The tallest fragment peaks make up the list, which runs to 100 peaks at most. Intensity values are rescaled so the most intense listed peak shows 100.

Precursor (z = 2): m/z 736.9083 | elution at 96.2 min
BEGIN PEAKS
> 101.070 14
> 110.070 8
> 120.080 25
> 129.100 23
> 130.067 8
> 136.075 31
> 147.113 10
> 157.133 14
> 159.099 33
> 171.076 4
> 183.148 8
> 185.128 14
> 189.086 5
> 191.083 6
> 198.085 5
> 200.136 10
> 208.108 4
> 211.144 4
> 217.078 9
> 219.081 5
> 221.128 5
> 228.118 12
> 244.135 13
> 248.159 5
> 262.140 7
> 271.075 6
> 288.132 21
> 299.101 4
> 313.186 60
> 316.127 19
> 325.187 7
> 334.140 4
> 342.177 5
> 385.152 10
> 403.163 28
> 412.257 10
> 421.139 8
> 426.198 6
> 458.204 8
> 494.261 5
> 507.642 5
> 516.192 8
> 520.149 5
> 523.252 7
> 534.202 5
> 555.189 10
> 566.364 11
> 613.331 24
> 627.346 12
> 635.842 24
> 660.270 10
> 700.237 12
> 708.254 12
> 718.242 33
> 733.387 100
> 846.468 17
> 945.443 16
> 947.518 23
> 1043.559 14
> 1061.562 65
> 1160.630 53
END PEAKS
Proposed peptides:
  ALQVNTLPLNFDK - very high, 99%
Modifications: none | Theoretical neutral mass: 1471.8035 Da | Precursor mass error: -1.0 ppm | Backbone bonds with an ion: 9 of 12 | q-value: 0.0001 | Specificity: one end was not made by the enzyme
Fragment assignments:
m/z 147.113: y1
m/z 262.140: y2
m/z 523.252: y4
m/z 733.387: y6
m/z 846.468: y7
m/z 947.518: y8
m/z 1061.562: y9
m/z 1160.630: y10
m/z 185.128: b2
m/z 313.186: b3
m/z 412.257: b4
m/z 627.346: b6
m/z 1043.559: y9-H2O
m/z 635.842: y11-H2O++
m/z 157.133: a2
m/z 183.148: int. LP-CO
m/z 211.144: int. LP
m/z 325.187: int. PLN
m/z 342.177: int. QVN
m/z 101.070: imm. Q
m/z 120.080: imm. F

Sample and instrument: Protease for the digest: trypsin. The peptides were measured on LTQ Orbitrap Elite.